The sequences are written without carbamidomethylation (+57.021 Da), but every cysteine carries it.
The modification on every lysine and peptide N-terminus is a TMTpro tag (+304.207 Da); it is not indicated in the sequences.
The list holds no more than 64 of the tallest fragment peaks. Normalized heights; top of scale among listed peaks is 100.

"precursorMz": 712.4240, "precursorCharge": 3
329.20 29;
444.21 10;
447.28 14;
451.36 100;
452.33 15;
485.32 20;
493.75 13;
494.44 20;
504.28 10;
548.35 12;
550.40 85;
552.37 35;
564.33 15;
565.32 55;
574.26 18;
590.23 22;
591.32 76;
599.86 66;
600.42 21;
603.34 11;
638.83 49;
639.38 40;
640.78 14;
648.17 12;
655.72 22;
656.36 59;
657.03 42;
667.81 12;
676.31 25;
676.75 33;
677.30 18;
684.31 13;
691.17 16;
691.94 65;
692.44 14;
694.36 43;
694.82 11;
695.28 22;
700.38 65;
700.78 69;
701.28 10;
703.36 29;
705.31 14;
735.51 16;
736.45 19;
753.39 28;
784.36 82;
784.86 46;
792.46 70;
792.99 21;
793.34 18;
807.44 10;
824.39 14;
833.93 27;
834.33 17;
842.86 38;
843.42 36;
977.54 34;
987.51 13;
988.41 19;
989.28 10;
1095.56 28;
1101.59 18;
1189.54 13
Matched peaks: 451.36 is y1, 552.37 is y2, 639.38 is y3, 753.39 is y4, 824.39 is y5, 447.28 is b2, 493.75 is b7++, 550.40 is b8++, 599.86 is b9++, 656.36 is b10++, 691.94 is b11++, 792.46 is b13++, 842.86 is b14++, 735.51 is y4-H2O, 736.45 is y4-NH3, 807.44 is y5-NH3, 452.33 is y1 iso1
Proposed peptides:
  AADPDLVIVLANSTK (high)
Mods: only the fixed ones
Molecular formula: C83[13C]14H165N19[15N]4O29
Theoretical neutral mass: 2134.2495 Da
Share of listed intensity explained: 36%
From protein: Secreted protein (KY5_7878, A0A291QN11)
Taxon: Streptomyces formicae
Precursor neutral mass: 2134.250 Da

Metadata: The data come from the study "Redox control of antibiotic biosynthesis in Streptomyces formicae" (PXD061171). The analysed material came from Streptomyces formicae. The peptides result from digestion with trypsin. Precursors were fragmented using CID; instrument: Orbitrap Eclipse. Fragment m/z values are accurate only to about 0.5.